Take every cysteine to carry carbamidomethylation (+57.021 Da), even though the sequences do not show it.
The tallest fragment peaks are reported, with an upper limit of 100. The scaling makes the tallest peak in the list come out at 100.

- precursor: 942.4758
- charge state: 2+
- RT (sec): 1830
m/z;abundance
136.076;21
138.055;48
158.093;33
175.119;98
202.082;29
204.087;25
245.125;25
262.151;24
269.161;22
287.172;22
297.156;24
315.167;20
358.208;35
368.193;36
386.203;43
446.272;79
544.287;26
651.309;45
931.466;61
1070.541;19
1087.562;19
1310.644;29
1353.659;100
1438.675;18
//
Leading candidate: GGSLAQPADRPQMEALSR - very likely
Modified residues: none; Formula: C77H130N26O27S; Matched intensity: 79%; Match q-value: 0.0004; Protein: C-type lectin domain family 11 member A (CLEC11A, A0A9L0TE40); Location: 240-257; Organism: Equus caballus; Precursor neutral mass: 1882.937 Da
Fragment assignments:
y1-NH3: 158.093
y1: 175.119
b3: 202.082
y2-NH3: 245.125
y2: 262.151
a4: 287.172
b4-H2O: 297.156
b4: 315.167
y3-NH3: 358.208
b5-H2O: 368.193
b5: 386.203
y4: 446.272
y9++: 544.287
y8: 931.466
y9-NH3: 1070.541
y9: 1087.562
y12-NH3: 1353.659
b14: 1438.675

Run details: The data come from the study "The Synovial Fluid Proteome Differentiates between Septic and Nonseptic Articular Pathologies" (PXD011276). Organism: Equus caballus. Conditions of this sample: material: synovial fluid; health: osteoarthritis; extract: ProteoMiner low-abundance protein enrichment, on-bead tryptic digest. Proteolytic enzyme: trypsin. Instrument of acquisition: Q Exactive.